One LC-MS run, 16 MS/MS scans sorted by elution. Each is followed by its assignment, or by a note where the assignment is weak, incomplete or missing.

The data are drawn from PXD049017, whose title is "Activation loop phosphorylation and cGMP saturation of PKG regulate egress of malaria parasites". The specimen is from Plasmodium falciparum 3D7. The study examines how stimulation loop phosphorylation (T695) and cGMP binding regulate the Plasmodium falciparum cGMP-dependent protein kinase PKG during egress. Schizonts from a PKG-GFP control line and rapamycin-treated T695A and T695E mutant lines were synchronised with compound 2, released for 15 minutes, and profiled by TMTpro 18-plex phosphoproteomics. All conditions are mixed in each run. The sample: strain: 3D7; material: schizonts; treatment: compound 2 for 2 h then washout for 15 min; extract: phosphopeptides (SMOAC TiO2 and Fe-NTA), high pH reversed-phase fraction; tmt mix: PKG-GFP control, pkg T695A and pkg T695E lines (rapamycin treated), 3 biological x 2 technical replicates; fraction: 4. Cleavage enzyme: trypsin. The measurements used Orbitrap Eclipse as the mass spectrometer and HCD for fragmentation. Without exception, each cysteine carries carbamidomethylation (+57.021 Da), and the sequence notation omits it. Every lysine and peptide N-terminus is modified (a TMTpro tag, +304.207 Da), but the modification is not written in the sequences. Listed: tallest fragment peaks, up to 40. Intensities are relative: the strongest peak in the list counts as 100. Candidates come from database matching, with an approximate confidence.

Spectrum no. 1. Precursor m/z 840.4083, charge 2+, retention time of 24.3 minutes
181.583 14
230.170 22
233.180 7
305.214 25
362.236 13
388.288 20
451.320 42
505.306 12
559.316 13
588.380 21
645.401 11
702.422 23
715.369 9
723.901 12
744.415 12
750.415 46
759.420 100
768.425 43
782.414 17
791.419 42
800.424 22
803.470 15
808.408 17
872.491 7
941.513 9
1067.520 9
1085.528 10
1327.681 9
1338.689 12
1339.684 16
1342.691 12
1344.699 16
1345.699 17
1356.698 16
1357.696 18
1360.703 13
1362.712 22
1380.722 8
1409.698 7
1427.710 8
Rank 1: GM[+15.9949]NSS[+79.9663]TGGHK, favoured; alternatively GM[+15.9949]NS[+79.9663]STGGHK, outside chance
Source protein: Uncharacterized protein MAL13P1.336 (MAL13P1.336, Q8ID39) | Measured neutral mass: 1678.802 Da
Peak assignments, taking the likeliest candidate:
- 451.320: y1
- 588.380: y2
- 645.401: y3
- 702.422: y4
- 803.470: y5
- 362.236: b1
- 872.491: y6-H3PO4
- 559.316: b3-CH4SO
- 791.419: parent-H3PO4++
- 808.408: parent-CH4SO++
- 305.214: cleaved tag

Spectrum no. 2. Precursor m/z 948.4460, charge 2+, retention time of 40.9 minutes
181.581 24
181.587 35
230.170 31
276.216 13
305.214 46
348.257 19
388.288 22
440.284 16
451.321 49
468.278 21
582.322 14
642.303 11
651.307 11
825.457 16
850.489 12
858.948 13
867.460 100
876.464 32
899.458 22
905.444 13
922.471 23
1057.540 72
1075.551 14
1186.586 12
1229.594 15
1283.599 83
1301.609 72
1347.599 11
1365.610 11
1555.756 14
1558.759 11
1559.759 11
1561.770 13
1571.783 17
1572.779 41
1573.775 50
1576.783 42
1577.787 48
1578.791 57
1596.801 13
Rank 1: YNS[+79.9663]RDYM[+15.9949]DK, probable
Calculated mass: 1894.8782 Da | Precursor mass error: -0.4 ppm | Source protein: Ran-binding protein, putative (PF3D7_1353400, Q8IDG6) | Measured neutral mass: 1894.877 Da | Order taken from the database: S3-D8
Peak assignments:
- 451.321: y1
- 468.278: b1
- 582.322: b2
- 922.471: b5-H3PO4
- 1347.599: b8-H3PO4
- 440.284: a1
- 899.458: parent-H3PO4++
- 305.214: cleaved tag

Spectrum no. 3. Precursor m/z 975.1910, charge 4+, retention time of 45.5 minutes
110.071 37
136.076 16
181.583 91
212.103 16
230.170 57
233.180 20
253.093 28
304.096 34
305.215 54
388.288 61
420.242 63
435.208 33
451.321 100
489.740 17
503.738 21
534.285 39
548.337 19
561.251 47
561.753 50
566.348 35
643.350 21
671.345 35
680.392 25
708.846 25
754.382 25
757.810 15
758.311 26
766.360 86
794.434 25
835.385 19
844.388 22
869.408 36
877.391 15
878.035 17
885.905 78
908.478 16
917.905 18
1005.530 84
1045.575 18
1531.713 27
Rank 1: DNHT[+79.9663]DHDYDDNNNVKDEYPNNNDK, secure
Calculated mass: 3896.7333 Da | Precursor mass error: +0.4 ppm | Source protein: glutamate synthase (NADH) (PF3D7_1435300, Q8ILB1) | Measured neutral mass: 3896.735 Da | Order taken from the database: T4-Y18
Peak assignments:
- 451.321: y1
- 566.348: y2
- 680.392: y3
- 794.434: y4
- 908.478: y5
- 1005.530: y6
- 420.242: b1
- 534.285: b2
- 671.345: b3
- 548.337: y2-H2O
- 754.382: b4-H3PO4
- 869.408: b5-H3PO4
- 435.208: b5-H3PO4++
- 503.738: b6-H3PO4++
- 561.251: b7-H3PO4++
- 757.810: b10-H3PO4++
- 643.350: a3
- 212.103: PN internal
- 253.093: DH internal
- 110.071: imm H
- 136.076: imm Y
- 305.215: cleaved tag
- 561.753: b7-H3PO4++ isotope
- 758.311: b10-H3PO4++ isotope

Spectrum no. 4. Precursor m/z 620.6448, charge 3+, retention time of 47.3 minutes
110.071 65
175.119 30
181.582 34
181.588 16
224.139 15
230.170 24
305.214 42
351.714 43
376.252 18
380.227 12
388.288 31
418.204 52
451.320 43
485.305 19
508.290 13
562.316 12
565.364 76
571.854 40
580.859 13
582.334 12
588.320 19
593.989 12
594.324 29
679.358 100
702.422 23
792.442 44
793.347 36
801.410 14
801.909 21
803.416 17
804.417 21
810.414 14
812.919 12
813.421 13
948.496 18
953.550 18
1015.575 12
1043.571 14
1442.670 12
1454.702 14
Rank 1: KYS[+79.9663]PYDNER, probable
Calculated mass: 1858.9112 Da | Precursor mass error: +0.7 ppm | Source protein: Uncharacterized protein (PF3D7_0923400, Q8I2S2) | Measured neutral mass: 1858.913 Da | Order taken from the database: K1-S3, P4-D6, N7-E8
Peak assignments:
- 175.119: y1
- 418.204: y3
- 793.347: y6
- 485.305: b3-H3PO4++
- 305.214: cleaved tag

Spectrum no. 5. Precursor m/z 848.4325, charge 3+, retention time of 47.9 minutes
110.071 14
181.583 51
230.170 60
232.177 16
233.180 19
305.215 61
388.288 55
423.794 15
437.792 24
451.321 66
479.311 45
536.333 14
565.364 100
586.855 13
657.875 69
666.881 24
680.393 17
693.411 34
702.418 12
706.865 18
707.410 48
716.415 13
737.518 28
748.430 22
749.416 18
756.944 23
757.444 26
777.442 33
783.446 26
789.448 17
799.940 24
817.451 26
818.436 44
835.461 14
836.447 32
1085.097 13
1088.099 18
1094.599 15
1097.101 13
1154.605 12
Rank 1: KHT[+79.9663]NENVVSS[+79.9663]NNK, probable; alternatively KHT[+79.9663]NENVVS[+79.9663]SNNK, outside chance
Calculated mass: 2542.2764 Da | Precursor mass error: -0.3 ppm | Source protein: Uncharacterized protein (PF3D7_0704300, A0A143ZVW7) | Measured neutral mass: 2542.276 Da | Order taken from the database: T3-N6, V7-N11
Peak assignments, taking the likeliest candidate:
- 451.321: y1
- 565.364: y2
- 737.518: b1
- 437.792: b2++
- 706.865: b6++
- 748.430: y4-H3PO4
- 835.461: y5-H3PO4
- 479.311: b3-H3PO4++
- 536.333: b4-H3PO4++
- 657.875: b6-H3PO4++
- 707.410: b7-H3PO4++
- 756.944: b8-H3PO4++
- 110.071: imm H
- 305.215: cleaved tag
- 757.444: b8-H3PO4++ isotope

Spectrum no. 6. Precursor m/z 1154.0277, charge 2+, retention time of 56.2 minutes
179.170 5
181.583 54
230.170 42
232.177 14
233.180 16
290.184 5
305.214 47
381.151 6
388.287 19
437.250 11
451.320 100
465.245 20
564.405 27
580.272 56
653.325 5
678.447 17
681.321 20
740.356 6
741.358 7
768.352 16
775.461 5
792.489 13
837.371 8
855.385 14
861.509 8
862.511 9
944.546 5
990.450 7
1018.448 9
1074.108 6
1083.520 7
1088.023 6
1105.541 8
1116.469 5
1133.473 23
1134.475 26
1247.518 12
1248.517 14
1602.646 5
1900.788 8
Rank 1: CDTSSYDNTS[+79.9663]NNIK, probable
Calculated mass: 2306.0383 Da | Precursor mass error: +1.1 ppm | Source protein: 1-phosphatidylinositol 4-kinase (PF3D7_0509800, Q8I406) | Measured neutral mass: 2306.041 Da | Order taken from the database: T9-S10
Peak assignments:
- 451.320: y1
- 564.405: y2
- 678.447: y3
- 792.489: y4
- 465.245: b1
- 580.272: b2
- 681.321: b3
- 768.352: b4
- 855.385: b5
- 1018.448: b6
- 1133.473: b7
- 1247.518: b8
- 775.461: y4-NH3
- 861.509: y5-H3PO4
- 837.371: b5-H2O
- 437.250: a1
- 653.325: a3
- 740.356: a4
- 990.450: a6
- 305.214: cleaved tag
- 862.511: y5-H3PO4 isotope
- 1134.475: b7 isotope
- 1248.517: b8 isotope

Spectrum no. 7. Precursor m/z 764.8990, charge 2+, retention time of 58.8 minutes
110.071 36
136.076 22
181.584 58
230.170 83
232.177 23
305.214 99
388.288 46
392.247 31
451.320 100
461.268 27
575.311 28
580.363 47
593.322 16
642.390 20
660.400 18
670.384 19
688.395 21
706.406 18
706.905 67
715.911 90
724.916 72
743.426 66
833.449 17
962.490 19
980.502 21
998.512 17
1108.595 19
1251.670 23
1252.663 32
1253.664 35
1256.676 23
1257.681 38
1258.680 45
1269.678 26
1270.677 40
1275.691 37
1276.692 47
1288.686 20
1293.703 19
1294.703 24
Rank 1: SS[+79.9663]NIYEK, secure
Calculated mass: 1527.7831 Da | Precursor mass error: +0.2 ppm | Source protein: Uncharacterized protein (PF3D7_1320700, Q8IEA7) | Measured neutral mass: 1527.783 Da | Order taken from the database: S2-I4
Peak assignments:
- 451.320: y1
- 580.363: y2
- 743.426: y3
- 392.247: b1
- 461.268: b2-H3PO4
- 575.311: b3-H3PO4
- 688.395: b4-H3PO4
- 980.502: b6-H3PO4
- 715.911: parent-H3PO4++
- 136.076: imm Y
- 305.214: cleaved tag

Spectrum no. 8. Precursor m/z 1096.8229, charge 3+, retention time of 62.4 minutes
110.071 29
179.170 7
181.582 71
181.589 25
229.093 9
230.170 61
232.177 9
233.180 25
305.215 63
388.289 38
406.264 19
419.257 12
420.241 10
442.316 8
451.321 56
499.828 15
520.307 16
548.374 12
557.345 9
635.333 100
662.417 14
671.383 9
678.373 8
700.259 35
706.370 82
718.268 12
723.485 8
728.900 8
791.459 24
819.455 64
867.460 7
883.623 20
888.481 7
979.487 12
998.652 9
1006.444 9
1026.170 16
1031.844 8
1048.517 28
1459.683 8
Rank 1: TNDAICS[+79.9663]NES[+79.9663]YNNNNDDKK, uncertain; alternatively TNDAICS[+79.9663]NESY[+79.9663]NNNNDDKK, outside chance; alternatively TNDAICSNES[+79.9663]Y[+79.9663]NNNNDDKK, outside chance
Source protein: Tripartite motif protein, putative (PF3D7_1307900, Q8IEN6) | Measured neutral mass: 3287.447 Da
Peak assignments, taking the likeliest candidate:
- 451.321: y1
- 883.623: y2
- 442.316: y2++
- 998.652: y3
- 499.828: y3++
- 557.345: y4++
- 671.383: y6++
- 406.264: b1
- 520.307: b2
- 635.333: b3
- 706.370: b4
- 819.455: b5
- 979.487: b6
- 678.373: a4
- 791.459: a5
- 229.093: NN internal
- 305.215: cleaved tag

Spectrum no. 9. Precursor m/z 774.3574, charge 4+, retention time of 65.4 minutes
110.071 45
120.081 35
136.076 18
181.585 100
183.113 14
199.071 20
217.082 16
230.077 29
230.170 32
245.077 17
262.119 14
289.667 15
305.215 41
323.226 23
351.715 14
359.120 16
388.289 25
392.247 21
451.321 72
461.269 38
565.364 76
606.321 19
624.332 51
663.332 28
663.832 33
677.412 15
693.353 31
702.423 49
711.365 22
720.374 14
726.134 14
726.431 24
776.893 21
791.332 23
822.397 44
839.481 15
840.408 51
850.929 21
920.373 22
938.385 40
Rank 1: SS[+79.9663]YSEVNDEFNINNEEHHNK, probable
Calculated mass: 3093.3962 Da | Precursor mass error: +1.4 ppm | Source protein: Rhoptry protein (PF3D7_1466900, Q8IKG8) | Measured neutral mass: 3093.400 Da | Order taken from the database: S2-E5, V6-F10, N11-I12, N13-E16
Peak assignments:
- 451.321: y1
- 565.364: y2
- 702.423: y3
- 351.715: y3++
- 839.481: y4
- 663.332: y8++
- 776.893: y10++
- 392.247: b1
- 938.385: b5
- 461.269: b2-H3PO4
- 624.332: b3-H3PO4
- 711.365: b4-H3PO4
- 791.332: b4-H2O
- 840.408: b5-H3PO4
- 920.373: b5-H2O
- 199.071: SE-H2O internal
- 217.082: SE internal
- 230.077: ND internal
- 245.077: DE internal
- 262.119: FN internal
- 359.120: NDE internal
- 110.071: imm H
- 120.081: imm F
- 136.076: imm Y
- 305.215: cleaved tag
- 663.832: y8++ isotope

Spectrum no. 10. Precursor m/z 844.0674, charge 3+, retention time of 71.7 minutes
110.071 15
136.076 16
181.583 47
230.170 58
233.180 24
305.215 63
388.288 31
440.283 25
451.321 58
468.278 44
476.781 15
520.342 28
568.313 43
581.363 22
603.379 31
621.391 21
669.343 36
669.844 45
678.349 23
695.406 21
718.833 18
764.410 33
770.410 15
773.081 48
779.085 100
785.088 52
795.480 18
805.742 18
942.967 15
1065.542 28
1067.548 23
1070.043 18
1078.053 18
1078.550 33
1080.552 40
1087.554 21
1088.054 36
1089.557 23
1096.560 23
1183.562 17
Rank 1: YINTRNS[+79.9663]SDQTFTS[+79.9663]K, probable; alternatively YINTRNSS[+79.9663]DQTFTS[+79.9663]K, outside chance
Calculated mass: 2529.1799 Da | Precursor mass error: +0.2 ppm | Source protein: Uncharacterized protein (PF3D7_0621100, C6KT49) | Measured neutral mass: 2529.180 Da | Order taken from the database: T4-R5, N6-S14
Peak assignments, taking the likeliest candidate:
- 451.321: y1
- 468.278: b1
- 581.363: b2
- 695.406: b3
- 476.781: b5++
- 520.342: y2-H3PO4
- 621.391: y3-H3PO4
- 568.313: b7-H3PO4++
- 669.343: b9-H3PO4++
- 440.283: a1
- 136.076: imm Y
- 305.215: cleaved tag
- 669.844: b9-H3PO4++ isotope

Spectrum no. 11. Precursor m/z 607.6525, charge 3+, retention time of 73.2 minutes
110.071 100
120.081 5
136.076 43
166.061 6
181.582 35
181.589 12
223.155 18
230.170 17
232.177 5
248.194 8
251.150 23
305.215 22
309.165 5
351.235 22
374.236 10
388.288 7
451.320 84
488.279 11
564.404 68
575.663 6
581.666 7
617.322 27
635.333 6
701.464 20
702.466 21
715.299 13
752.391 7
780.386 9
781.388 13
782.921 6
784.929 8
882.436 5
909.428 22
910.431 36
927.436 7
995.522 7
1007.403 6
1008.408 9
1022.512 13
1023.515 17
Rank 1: S[+79.9663]NEYELHLK, secure
Calculated mass: 1819.9367 Da | Precursor mass error: -0.5 ppm | Source protein: DUF4211 domain-containing protein (PF3D7_1357400, A0A5K1K8N6) | Measured neutral mass: 1819.936 Da | Order taken from the database: S1-E3, Y4-E5
Peak assignments:
- 451.320: y1
- 564.404: y2
- 701.464: y3
- 351.235: y3++
- 715.299: b3
- 1007.403: b5
- 488.279: b2-H3PO4
- 617.322: b3-H3PO4
- 780.386: b4-H3PO4
- 909.428: b5-H3PO4
- 1022.512: b6-H3PO4
- 223.155: LH-CO internal
- 251.150: LH internal
- 110.071: imm H
- 136.076: imm Y
- 305.215: cleaved tag

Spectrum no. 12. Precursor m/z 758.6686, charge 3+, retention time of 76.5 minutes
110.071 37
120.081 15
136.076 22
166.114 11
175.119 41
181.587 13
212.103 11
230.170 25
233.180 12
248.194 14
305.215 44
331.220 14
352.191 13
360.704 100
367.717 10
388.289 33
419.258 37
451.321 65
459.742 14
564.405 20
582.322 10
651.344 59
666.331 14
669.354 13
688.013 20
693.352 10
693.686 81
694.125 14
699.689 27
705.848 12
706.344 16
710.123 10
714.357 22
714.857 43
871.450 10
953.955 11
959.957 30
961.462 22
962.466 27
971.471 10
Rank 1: NYS[+79.9663]PPNFSNES[+79.9663]IERR, uncertain; alternatively NYS[+79.9663]PPNFS[+79.9663]NESIERR, outside chance; alternatively NYSPPNFS[+79.9663]NES[+79.9663]IERR, outside chance
Source protein: RNA-binding protein, putative (PF3D7_1004400, Q8IJZ3) | Measured neutral mass: 2272.984 Da
Peak assignments, taking the likeliest candidate:
- 175.119: y1
- 331.220: y2
- 166.114: y2++
- 419.258: b1
- 582.322: b2
- 714.357: y12-H3PO4++
- 651.344: b3-H3PO4
- 120.081: imm F
- 136.076: imm Y
- 305.215: cleaved tag

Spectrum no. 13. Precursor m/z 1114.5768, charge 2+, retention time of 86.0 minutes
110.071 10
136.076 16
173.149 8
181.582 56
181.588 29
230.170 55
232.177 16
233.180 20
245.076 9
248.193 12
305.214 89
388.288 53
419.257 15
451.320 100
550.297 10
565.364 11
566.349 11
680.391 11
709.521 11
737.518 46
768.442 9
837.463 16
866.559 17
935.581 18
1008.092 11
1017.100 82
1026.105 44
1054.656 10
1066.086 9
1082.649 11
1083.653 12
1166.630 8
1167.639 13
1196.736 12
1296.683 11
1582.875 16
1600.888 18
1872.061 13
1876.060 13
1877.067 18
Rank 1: KES[+79.9663]FLS[+79.9663]TTDK, probable
Calculated mass: 2227.1360 Da | Precursor mass error: +1.4 ppm | Source protein: Phosphoinositide-binding protein, putative (PF3D7_0720700, Q8IBP4) | Measured neutral mass: 2227.139 Da | Order taken from the database: S3-S6
Peak assignments:
- 451.320: y1
- 566.349: y2
- 768.442: y4
- 737.518: b1
- 866.559: b2
- 837.463: y5-H3PO4
- 935.581: b3-H3PO4
- 1082.649: b4-H3PO4
- 709.521: a1
- 305.214: cleaved tag
- 1083.653: b4-H3PO4 isotope

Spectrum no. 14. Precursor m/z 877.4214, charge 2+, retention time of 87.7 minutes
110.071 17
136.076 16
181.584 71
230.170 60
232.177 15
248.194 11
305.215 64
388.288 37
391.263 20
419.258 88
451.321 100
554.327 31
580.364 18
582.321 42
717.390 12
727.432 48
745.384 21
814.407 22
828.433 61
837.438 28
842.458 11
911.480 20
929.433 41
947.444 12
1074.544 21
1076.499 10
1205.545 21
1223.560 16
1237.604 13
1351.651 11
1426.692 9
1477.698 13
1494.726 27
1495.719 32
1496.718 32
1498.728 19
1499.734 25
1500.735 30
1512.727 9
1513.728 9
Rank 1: NYYS[+79.9663]DFEK, secure
Calculated mass: 1752.8257 Da | Precursor mass error: +1.4 ppm | Source protein: diacylglycerol kinase (ATP) (PF3D7_0930500, Q8I2K9) | Measured neutral mass: 1752.828 Da | Order taken from the database: none
Peak assignments:
- 451.321: y1
- 580.364: y2
- 727.432: y3
- 842.458: y4
- 419.258: b1
- 582.321: b2
- 745.384: b3
- 911.480: y5-H3PO4
- 1074.544: y6-H3PO4
- 1237.604: y7-H3PO4
- 814.407: b4-H3PO4
- 929.433: b5-H3PO4
- 1076.499: b6-H3PO4
- 1205.545: b7-H3PO4
- 391.263: a1
- 554.327: a2
- 717.390: a3
- 828.433: parent-H3PO4++
- 136.076: imm Y
- 305.215: cleaved tag

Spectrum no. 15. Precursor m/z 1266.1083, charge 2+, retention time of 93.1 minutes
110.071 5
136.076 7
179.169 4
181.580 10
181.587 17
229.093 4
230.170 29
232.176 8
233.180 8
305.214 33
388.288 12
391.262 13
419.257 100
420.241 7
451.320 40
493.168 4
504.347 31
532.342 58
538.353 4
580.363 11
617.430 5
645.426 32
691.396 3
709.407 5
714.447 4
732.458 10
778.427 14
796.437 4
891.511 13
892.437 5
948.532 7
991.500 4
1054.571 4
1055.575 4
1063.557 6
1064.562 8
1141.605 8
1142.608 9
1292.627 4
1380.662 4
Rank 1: NIISTDDNDSYLS[+79.9663]EEK, secure
Calculated mass: 2530.1973 Da | Precursor mass error: +1.9 ppm | Source protein: SAP domain-containing protein, putative (PF3D7_0912500, C0H535) | Measured neutral mass: 2530.202 Da | Order taken from the database: T5-D6, N8-D9, S10-S13
Peak assignments:
- 451.320: y1
- 580.363: y2
- 709.407: y3
- 419.257: b1
- 532.342: b2
- 645.426: b3
- 732.458: b4
- 948.532: b6
- 1063.557: b7
- 1292.627: b9
- 691.396: y3-H2O
- 778.427: y4-H3PO4
- 891.511: y5-H3PO4
- 1054.571: y6-H3PO4
- 1141.605: y7-H3PO4
- 714.447: b4-H2O
- 391.262: a1
- 504.347: a2
- 617.430: a3
- 136.076: imm Y
- 305.214: cleaved tag
- 1055.575: y6-H3PO4 isotope
- 1142.608: y7-H3PO4 isotope

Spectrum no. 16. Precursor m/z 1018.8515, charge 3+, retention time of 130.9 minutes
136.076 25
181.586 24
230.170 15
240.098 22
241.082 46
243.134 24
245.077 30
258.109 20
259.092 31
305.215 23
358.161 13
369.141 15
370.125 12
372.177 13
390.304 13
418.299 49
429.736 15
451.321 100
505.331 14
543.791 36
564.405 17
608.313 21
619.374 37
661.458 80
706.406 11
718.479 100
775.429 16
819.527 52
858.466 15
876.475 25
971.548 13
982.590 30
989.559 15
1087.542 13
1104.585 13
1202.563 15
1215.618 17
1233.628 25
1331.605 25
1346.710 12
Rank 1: ISNSS[+79.9663]TIDEIEEEQLYTGPLK, favoured; alternatively ISNSST[+79.9663]IDEIEEEQLYTGPLK, outside chance
Source protein: DNA repair protein RAD51 homolog (PF3D7_1107400, Q8IIS8) | Measured neutral mass: 3053.533 Da
Peak assignments, taking the likeliest candidate:
- 451.321: y1
- 564.405: y2
- 661.458: y3
- 718.479: y4
- 819.527: y5
- 982.590: y6
- 418.299: b1
- 505.331: b2
- 619.374: b3
- 706.406: b4
- 1087.542: b7
- 1202.563: b8
- 1331.605: b9
- 775.429: b5-H3PO4
- 876.475: b6-H3PO4
- 989.559: b7-H3PO4
- 1104.585: b8-H3PO4
- 1233.628: b9-H3PO4
- 1346.710: b10-H3PO4
- 390.304: a1
- 240.098: EQ-H2O internal
- 241.082: EE-H2O internal
- 243.134: EI internal
- 245.077: DE internal
- 258.109: EQ internal
- 259.092: EE internal
- 358.161: IDE internal
- 372.177: EIE internal
- 136.076: imm Y
- 305.215: cleaved tag